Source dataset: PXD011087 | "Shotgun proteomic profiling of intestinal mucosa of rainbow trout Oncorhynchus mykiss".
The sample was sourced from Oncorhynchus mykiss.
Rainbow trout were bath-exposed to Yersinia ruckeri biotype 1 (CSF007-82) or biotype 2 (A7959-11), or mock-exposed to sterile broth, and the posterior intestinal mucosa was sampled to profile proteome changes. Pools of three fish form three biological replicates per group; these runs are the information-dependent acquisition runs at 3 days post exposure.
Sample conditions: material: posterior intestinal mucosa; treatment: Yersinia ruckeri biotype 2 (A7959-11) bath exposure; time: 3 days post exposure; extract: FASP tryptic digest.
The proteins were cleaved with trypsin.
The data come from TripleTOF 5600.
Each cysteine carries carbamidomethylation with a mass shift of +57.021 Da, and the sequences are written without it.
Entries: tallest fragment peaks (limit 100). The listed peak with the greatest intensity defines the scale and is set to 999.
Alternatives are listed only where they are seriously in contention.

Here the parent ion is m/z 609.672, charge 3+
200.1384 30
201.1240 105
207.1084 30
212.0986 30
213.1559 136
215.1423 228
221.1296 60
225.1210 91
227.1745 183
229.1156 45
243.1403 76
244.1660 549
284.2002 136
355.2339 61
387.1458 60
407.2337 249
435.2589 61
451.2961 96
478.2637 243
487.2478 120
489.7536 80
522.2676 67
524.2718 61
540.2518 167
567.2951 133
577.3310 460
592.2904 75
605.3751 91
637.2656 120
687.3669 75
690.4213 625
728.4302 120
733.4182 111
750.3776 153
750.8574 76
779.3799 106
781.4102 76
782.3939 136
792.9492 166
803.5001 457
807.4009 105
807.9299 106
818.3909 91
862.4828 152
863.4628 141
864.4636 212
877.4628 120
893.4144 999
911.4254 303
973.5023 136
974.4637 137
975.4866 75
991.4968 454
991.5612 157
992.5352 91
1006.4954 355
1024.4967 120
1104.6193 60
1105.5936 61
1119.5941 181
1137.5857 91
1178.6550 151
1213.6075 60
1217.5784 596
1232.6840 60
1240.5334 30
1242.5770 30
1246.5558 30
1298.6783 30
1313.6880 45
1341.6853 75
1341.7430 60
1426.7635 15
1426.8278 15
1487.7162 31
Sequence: ELEGRPNDILLVAYPK 0.99
PTMs: none; Formula: C83H135N21O25; Monoisotopic mass: 1825.9938 Da; Intensity explained: 51%; Backbone bonds with an ion: 9 of 15; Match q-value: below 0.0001; Observed mass: 1825.994 Da; Order not shown by the fragments: E1-L2, G4-D8, P15-K16
Identified fragments: 215.1423 [a2], 225.1210 [b2-H2O], 227.1745 [internal IL], 244.1660 [y2], 407.2337 [y3], 478.2637 [y4], 567.2951 [b5-H2O], 577.3310 [y5], 690.4213 [y6], 728.4302 [y13²⁺], 779.3799 [b7-NH3], 792.9492 [y14²⁺], 803.5001 [y7], 893.4144 [b8-H2O], 911.4254 [b8], 1006.4954 [b9-H2O], 1024.4967 [b9], 1119.5941 [b10-H2O], 1137.5857 [b10], 1232.6840 [b11-H2O]